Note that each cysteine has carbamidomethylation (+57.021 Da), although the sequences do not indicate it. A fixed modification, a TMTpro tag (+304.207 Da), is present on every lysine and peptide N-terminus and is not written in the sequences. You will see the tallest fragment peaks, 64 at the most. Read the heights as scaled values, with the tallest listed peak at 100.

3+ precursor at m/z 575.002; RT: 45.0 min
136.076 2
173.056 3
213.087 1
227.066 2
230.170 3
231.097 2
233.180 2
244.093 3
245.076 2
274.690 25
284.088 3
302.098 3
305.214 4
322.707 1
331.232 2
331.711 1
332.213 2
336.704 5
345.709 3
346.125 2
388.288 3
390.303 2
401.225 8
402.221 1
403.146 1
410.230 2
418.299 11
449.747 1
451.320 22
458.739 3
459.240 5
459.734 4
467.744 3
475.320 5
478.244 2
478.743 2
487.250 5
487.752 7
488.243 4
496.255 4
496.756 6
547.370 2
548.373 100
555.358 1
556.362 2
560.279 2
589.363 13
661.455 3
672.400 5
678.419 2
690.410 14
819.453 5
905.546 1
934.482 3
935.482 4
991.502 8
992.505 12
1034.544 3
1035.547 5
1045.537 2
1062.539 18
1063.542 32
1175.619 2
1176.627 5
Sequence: IGNTEDGALPK (confident, 99%)
Share of listed intensity explained: 64%; Bonds covered: 10 of 10; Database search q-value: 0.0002; Protein match: (E3-independent) E2 ubiquitin-conjugating enzyme UBE2O (Ube2o, Q6ZPJ3); Position in protein: 657-667; Observed mass: 1721.984 Da
Peak assignments:
451.32: y(1)
548.37: y(2)
274.69: y(2)^2+
661.46: y(3)
331.23: y(3)^2+
418.30: b(1)
475.32: b(2)
589.36: b(3)
690.41: b(4)
819.45: b(5)
934.48: b(6)
991.50: b(7)
1062.54: b(8)
1175.62: b(9)
672.40: b(4)-H2O
390.30: a(1)
1034.54: a(8)
173.06: internal DG
213.09: internal TE-H2O
227.07: internal ED-H2O
231.10: internal TE
244.09: internal DGA
245.08: internal ED
284.09: internal EDG-H2O
302.10: internal EDG
346.13: internal TED
403.15: internal TEDG
305.21: whole tag

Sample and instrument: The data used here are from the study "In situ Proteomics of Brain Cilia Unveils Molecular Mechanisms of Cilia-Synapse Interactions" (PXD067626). The sample under study is from Mus musculus. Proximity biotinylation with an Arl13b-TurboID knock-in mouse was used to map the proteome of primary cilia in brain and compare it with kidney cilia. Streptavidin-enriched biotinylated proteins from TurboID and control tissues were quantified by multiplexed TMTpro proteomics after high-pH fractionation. Digest: trypsin. Fragmentation was done with HCD.